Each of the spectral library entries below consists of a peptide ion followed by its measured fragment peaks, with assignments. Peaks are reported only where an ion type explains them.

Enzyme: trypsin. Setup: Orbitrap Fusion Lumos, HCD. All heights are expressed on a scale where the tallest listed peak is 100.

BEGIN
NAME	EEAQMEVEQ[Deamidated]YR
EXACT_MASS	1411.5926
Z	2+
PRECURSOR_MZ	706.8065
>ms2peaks
136.076  24 imm Y, 175.119  21 y1, 231.098  35 a2, 241.083  28 b2-H2O, 259.093  32 b2, 312.120  24 b3-H2O, 329.147  20 EAQ internal, 338.186  44 y2
440.180  19 b4-H2O, 467.227  20 y3, 596.269  40 y4, 695.338  56 y5, 806.369  13 y6-H2O, 824.381  69 y6, 955.421  100 y7, 1066.456  23 y8-NH3
1083.481  24 y8, 1154.517  34 y9
END
Reliability: almost certain, 99%